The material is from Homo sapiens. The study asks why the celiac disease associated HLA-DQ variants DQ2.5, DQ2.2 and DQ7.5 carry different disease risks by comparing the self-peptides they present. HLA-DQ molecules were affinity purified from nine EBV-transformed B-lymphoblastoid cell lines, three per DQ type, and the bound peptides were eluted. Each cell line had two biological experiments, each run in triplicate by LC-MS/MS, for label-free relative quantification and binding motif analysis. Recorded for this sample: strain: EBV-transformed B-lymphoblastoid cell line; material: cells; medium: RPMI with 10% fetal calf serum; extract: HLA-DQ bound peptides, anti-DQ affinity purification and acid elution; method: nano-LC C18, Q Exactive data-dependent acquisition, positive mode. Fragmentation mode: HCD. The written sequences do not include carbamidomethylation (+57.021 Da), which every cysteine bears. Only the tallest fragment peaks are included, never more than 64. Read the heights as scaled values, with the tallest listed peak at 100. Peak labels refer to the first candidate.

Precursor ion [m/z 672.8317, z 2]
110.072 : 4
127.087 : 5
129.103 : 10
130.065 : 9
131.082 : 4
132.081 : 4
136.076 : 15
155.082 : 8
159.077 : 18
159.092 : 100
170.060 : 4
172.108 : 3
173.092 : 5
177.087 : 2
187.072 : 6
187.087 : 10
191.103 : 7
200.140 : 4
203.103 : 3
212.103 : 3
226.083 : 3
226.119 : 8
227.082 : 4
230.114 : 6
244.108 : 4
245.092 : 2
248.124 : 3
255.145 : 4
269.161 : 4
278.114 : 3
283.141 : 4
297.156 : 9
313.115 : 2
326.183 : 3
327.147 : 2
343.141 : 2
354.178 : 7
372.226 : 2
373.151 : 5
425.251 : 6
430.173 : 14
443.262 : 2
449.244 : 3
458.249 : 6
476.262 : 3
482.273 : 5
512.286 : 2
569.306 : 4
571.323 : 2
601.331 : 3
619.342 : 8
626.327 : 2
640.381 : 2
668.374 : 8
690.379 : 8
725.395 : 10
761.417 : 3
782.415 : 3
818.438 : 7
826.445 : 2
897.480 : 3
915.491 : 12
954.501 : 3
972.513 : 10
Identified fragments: 127.087 int(GP-28), 155.082 int(GP), 159.077 a2, 159.092 imm(W), 173.092 y2-18, 187.072 b2, 191.103 y2, 200.140 int(AK), 212.103 int(GPG), 226.119 int(PGA), 230.114 y3-18, 244.108 int(WG), 248.124 y3, 283.141 int(GPGA), 297.156 int(PGAA), 372.226 int(KSGV), 373.151 b3, 425.251 int(PGAAK), 430.173 b4, 449.244 y11-18^2+, 458.249 y11^2+, 512.286 int(PGAAKS), 601.331 y7-18, 619.342 y7, 690.379 y8, 761.417 y9, 818.438 y10, 897.480 y11-18, 915.491 y11, 954.501 y12-18, 972.513 y12
First choice: DAWGPGAAKSGVGTA (99%)
Precursor error: +1.4 ppm; Bonds covered: 9 of 14; Species: Homo sapiens; Neutral mass: 1343.649 Da; Order not shown by the fragments: D1-A2, K9-V12, T14-A15